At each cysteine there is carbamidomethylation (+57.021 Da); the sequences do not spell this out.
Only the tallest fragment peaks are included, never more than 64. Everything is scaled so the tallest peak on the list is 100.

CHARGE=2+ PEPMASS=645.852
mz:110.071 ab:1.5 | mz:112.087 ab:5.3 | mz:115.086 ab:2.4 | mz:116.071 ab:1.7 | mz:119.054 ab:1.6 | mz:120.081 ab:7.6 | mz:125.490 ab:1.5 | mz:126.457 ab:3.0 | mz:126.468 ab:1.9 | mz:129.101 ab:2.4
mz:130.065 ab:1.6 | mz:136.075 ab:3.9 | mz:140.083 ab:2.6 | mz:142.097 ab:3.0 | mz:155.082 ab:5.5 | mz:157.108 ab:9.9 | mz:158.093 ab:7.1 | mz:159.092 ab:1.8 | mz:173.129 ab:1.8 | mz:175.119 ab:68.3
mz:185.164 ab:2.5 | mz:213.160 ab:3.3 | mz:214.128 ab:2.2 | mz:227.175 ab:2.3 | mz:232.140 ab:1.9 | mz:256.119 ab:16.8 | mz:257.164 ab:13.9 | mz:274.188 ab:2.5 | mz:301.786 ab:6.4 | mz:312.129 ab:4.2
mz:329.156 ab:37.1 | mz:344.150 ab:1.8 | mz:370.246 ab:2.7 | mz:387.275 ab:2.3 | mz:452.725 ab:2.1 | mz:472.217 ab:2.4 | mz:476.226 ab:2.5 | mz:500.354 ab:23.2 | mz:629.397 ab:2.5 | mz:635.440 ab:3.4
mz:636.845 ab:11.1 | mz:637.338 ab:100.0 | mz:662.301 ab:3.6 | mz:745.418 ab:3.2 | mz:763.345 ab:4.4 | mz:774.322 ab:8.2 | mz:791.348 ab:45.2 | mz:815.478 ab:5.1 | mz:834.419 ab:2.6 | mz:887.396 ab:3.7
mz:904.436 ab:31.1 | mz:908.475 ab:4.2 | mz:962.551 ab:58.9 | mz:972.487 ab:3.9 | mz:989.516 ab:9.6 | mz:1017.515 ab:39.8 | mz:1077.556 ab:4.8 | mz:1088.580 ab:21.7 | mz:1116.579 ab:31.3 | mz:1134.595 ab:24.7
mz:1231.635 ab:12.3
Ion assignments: 175.119 -> y1 +R, 274.188 -> y2 +V, 387.275 -> y3 +L, 500.354 -> y4 +L, 629.397 -> y5 +E, 815.478 -> y6 +W, 962.551 -> y7 +F, 1077.556 -> y8 +D, 1134.595 -> y9 +G, 214.128 -> b2 +RG, 329.156 -> b3 +D, 476.226 -> b4 +F, 662.301 -> b5 +W, 791.348 -> b6 +E, 904.436 -> b7 +L, 452.725 -> b7^2, 1017.515 -> b8 +L, 1116.579 -> b9 +V, 157.108 -> y1-H2O, 158.093 -> y1-NH3, 257.164 -> y2-NH3, 370.246 -> y3-NH3, 312.129 -> b3-NH3, 774.322 -> b6-NH3, 887.396 -> b7-NH3, 989.516 -> a8, 636.845 -> precursor-H2O^2, 637.338 -> precursor-NH3^2, 185.164 -> int. LV-CO, 213.160 -> int. LV, 227.175 -> int. LL, 112.087 -> R-NH3 immonium, 120.081 -> F immonium, 159.092 -> W immonium
Match: RGDFWELLVR
Estimated probability: 0.99
PTMs: none; Formula: C60H91N17O15; Theoretical neutral mass: 1289.6881 Da; Intensity explained: 83%; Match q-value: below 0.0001; Species: Sordaria macrospora; Neutral mass: 1289.689 Da; Residues whose order the peaks leave open: none

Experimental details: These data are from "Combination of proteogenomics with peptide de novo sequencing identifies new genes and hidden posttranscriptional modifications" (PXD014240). The analysed material came from Sordaria macrospora. Recorded for this sample: strain: R19027 (wild type); genotype: wild type; genome: PRJNA391581; material: mycelium; time: 7 days; medium: BMM liquid medium; method: trypsin digestion, pH 8. The proteins had been digested by trypsin.